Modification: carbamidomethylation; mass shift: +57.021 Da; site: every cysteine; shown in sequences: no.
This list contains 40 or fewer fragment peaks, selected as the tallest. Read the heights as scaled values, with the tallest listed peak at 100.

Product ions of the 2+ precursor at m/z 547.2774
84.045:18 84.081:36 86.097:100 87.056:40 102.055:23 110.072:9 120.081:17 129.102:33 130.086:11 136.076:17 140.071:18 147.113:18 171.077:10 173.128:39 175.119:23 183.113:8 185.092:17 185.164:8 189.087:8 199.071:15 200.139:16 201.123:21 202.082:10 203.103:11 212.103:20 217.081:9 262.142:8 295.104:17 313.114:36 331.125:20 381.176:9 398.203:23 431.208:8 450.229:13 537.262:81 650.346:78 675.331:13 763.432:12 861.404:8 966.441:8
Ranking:
- ESNILSTSSR - firm, 99%
Elemental formula: C43H76N14O19
Monoisotopic mass: 1092.5411 Da
Precursor mass error: -0.8 ppm
Intensity explained: 62%
Bond coverage: 6 of 9
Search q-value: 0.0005
Residues whose order the peaks leave open: E1-S2, T7-S9
Labelled peaks:
86.097: L/I immonium
537.262: y5
650.346: y6
87.056: N immonium
173.128: LS-28 internal
313.114: b3-18
175.119: y1
102.055: a1
201.123: LS internal
331.125: b3
84.045: E-18 immonium
199.071: b2-18
450.229: y4
763.432: y7
202.082: SN internal
217.081: b2
183.113: LS-18 internal
189.087: a2

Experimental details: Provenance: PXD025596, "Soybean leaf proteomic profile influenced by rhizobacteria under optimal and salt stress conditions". Sample from Glycine max. Leaf protein extracted with a plant total protein kit after methanol/acetone washes, tryptic digestion, shotgun LC-MS/MS on Orbitrap, Mascot search against soybean RefSeq. Experimental condition: material: leaf; setting: growth chamber, vermiculite; time: 28 days after planting. Protease for the digest: trypsin. Recorded on Q Exactive HF.